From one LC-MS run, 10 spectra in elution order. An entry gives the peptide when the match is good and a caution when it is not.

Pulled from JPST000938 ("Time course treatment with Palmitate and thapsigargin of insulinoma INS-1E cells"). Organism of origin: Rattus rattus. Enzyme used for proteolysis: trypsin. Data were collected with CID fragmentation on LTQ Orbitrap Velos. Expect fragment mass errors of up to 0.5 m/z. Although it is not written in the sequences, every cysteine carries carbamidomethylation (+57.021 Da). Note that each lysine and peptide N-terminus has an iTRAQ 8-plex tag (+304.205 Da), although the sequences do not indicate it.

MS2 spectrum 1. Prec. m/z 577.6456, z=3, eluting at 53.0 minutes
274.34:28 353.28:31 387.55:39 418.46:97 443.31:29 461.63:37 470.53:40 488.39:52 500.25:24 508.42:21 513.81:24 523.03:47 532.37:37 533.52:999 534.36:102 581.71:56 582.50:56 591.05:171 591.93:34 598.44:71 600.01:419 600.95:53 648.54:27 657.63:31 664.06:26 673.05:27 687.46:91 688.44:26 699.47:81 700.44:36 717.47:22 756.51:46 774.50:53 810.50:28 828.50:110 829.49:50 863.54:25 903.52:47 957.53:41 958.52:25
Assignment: no peptide assigned

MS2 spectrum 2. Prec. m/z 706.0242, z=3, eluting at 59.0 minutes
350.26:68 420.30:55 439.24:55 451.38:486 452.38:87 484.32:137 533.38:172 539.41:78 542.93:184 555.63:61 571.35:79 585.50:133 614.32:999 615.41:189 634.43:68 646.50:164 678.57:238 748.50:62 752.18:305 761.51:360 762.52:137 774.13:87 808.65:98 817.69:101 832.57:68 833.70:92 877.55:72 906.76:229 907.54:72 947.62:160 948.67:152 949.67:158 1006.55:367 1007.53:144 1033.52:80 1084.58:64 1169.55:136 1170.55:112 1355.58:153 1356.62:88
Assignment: DITNEEYGEFYK, 0.99
Fragment assignments:
mz,ion
420.30,b1
439.24,b5++
451.38,y1
452.38,y1 isotope
533.38,b2
585.50,b7++
634.43,b3
678.57,b9++
748.50,b4
752.18,b10++
761.51,y3
762.52,y3 isotope
833.70,b11++
877.55,b5
947.62,y5
1006.55,b6
1007.53,b6 isotope
1169.55,b7
1170.55,b7 isotope
1355.58,b9
1356.62,b9 isotope

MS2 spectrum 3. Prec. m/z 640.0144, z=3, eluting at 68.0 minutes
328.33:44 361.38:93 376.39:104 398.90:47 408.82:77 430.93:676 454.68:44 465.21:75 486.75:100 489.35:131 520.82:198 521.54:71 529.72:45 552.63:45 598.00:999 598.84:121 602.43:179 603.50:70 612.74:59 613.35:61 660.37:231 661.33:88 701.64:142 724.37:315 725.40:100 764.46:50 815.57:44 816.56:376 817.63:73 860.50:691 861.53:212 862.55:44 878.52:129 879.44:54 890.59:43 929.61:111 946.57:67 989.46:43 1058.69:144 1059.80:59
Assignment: AILVDLEPGTM[+15.9949]D[-18.0106]SVR, 0.35; or AILVDLEPGT[-18.0106]M[+15.9949]DSVR, 0.30; or AILVDLEPGTM[+15.9949]DS[-18.0106]VR, 0.10; or AILVDLE[-18.0106]PGTM[+15.9949]DSVR, 0.05; or something else, 0.20
The peaks do not settle the modification site.
Fragment assignments, assuming the first:
mz,ion
361.38,y3
376.39,b1
430.93,y8++
489.35,b2
520.82,b7-H2O++
598.00,b9-H2O++
602.43,b3
603.50,b3 isotope
701.64,b4
816.56,b5
817.63,b5 isotope
860.50,y8
861.53,y8 isotope
929.61,b6
989.46,y9
1058.69,b7
1059.80,b7 isotope

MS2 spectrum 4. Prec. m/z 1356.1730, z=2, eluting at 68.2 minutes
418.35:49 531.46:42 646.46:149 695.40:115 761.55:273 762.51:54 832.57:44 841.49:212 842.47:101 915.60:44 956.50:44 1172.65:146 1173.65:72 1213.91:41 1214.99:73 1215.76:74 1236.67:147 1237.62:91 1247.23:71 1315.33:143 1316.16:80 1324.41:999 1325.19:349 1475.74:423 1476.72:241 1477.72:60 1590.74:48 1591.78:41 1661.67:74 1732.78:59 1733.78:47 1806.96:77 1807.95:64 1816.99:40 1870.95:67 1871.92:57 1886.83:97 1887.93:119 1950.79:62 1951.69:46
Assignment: LLDDAM[+15.9949]AADKSDEW[+31.9898]FATR, 0.80; or something else, 0.20
Fragment assignments:
mz,ion
418.35,b1
531.46,b2
646.46,b3
695.40,y5-NH3
761.55,b4
762.51,b4 isotope
832.57,b5
841.49,y6
842.47,y6 isotope
956.50,y7
1236.67,b9
1237.62,b9 isotope
1475.74,y9
1476.72,y9 isotope
1590.74,y10
1591.78,y10 isotope
1661.67,y11
1732.78,y12
1733.78,y12 isotope
1870.95,b12
1871.92,b12 isotope
1950.79,y14
1951.69,y14 isotope

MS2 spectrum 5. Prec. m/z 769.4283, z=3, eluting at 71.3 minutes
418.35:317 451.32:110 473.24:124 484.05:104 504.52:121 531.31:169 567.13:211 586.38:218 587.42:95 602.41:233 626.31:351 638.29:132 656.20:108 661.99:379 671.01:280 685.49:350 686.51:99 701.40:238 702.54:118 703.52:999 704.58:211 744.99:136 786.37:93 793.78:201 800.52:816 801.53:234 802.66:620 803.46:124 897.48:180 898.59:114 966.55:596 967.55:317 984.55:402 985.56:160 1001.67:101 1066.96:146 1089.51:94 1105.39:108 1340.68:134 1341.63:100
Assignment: ILATPPQED[-18.0106]APSVDIANIR, 0.55; or ILATPPQE[-18.0106]DAPSVDIANIR, 0.25; or something else, 0.20
The peaks do not settle the modification site.
Fragment assignments, assuming the first:
mz,ion
418.35,b1
473.24,y4
531.31,b2
586.38,y5
587.42,y5 isotope
602.41,b3
626.31,b9++
661.99,b10++
685.49,b4-H2O
686.51,b4-H2O isotope
701.40,y6
702.54,y6 isotope
703.52,b4
704.58,b4 isotope
744.99,b12-H2O++ or y14-H2O++
800.52,b5 or y7
802.66,y15++
897.48,b6
898.59,b6 isotope
984.55,y9
985.56,y9 isotope
1066.96,b18++

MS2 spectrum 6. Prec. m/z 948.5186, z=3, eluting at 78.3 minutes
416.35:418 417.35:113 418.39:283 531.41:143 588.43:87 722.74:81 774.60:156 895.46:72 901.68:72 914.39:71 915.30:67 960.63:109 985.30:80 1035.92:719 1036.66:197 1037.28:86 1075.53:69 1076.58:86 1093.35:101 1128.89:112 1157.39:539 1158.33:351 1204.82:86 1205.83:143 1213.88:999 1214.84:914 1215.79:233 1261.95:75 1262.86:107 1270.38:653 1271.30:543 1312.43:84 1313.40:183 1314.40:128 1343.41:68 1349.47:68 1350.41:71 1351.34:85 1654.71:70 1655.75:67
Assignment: ILGADTSVD[-18.0106]LEETGRVLSIGDGIAR, 0.30; or ILGADTS[-18.0106]VDLEETGRVLSIGDGIAR, 0.20; or ILGADT[-18.0106]SVDLEETGRVLSIGDGIAR, 0.15; or ILGADTSVDLEETGRVLSIGD[-18.0106]GIAR, 0.10; or something else, 0.25
The peaks do not settle the modification site.
Fragment assignments, assuming the first:
mz,ion
416.35,y4
417.35,y4 isotope
418.39,b1
531.41,y5 or b2
588.43,y6 or b3
722.74,y14++
774.60,b5
901.68,y9
985.30,y19++
1035.92,y20++
1093.35,y21++
1128.89,y22++ or b19++
1157.39,y23++ or b20++
1204.82,y24-H2O++
1205.83,b21-H2O++
1213.88,y24++ or y12

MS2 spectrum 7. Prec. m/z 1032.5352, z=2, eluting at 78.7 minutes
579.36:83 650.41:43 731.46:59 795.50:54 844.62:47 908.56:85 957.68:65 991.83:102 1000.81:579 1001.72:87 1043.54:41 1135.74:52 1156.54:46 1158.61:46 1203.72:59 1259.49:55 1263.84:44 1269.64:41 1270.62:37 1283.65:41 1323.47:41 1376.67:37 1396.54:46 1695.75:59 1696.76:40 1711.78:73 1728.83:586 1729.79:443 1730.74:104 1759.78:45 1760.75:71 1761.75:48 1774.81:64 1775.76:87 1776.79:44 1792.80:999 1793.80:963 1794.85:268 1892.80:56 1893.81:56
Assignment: TM[+15.9949]LELINQLDGFD[-18.0106]PR, 0.70; or TM[+15.9949]LELINQLD[-18.0106]GFDPR, 0.20
The peaks do not settle the modification site.
Fragment assignments, assuming the first:
mz,ion
795.50,b4
908.56,b5
1043.54,y9
1135.74,b7
1156.54,y10
1263.84,b8
1269.64,y11
1270.62,y11 isotope
1376.67,b9
1695.75,b12
1696.76,b12 isotope
1774.81,b13-H2O
1775.76,b13-NH3
1776.79,b13-NH3 isotope
1792.80,b13
1793.80,b13 isotope

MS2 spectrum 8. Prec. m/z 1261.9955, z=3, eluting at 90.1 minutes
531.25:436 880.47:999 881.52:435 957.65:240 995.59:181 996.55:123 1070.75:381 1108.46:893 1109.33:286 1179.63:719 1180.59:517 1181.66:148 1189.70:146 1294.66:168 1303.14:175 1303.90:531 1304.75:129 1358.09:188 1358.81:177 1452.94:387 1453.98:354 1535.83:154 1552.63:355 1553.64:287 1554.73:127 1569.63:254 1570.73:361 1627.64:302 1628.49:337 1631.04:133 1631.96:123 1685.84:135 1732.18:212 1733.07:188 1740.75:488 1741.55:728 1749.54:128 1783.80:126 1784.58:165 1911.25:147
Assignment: GYKIPVIENLGATLDQFDAIDFSDNEIR and a sodium ion in place of a proton (+21.982 Da), position not fixed by the fragments, 0.40; or something else, 0.60
Fragment assignments:
mz,ion
531.25,y4
880.47,y7
881.52,y7 isotope
957.65,b3
995.59,y8
996.55,y8 isotope
1070.75,b4 or y19++
1108.46,y9 or b15++
1179.63,y10
1180.59,y10 isotope
1294.66,y11
1303.14,b18++
1358.09,y24++
1452.94,b21++
1569.63,y13
1627.64,b24++

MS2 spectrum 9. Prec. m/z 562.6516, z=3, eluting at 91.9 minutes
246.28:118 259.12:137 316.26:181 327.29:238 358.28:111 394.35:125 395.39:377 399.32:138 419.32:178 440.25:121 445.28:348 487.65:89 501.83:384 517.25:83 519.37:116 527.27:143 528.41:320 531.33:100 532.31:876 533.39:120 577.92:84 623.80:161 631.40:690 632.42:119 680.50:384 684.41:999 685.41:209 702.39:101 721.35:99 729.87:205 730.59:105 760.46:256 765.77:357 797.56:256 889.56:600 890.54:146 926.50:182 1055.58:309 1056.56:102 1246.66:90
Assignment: no confident match

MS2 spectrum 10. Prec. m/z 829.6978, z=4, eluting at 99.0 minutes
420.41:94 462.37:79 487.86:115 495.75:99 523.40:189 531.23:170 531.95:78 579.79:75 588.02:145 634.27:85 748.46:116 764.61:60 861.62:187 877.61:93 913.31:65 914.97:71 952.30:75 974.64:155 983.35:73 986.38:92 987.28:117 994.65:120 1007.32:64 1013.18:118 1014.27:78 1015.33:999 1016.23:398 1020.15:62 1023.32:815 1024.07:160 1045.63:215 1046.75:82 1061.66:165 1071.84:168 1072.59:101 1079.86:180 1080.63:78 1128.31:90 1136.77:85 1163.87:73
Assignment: SLQDIIAILGM[+31.9898]DELSEEDKLTVSR, 0.35; or something else, 0.65
Fragment assignments:
mz,ion
462.37,y4
748.46,b4
861.62,b5
913.31,y13++
974.64,b6
994.65,y14++
1023.32,y15++
1045.63,b7
1046.75,b7 isotope
1079.86,y16++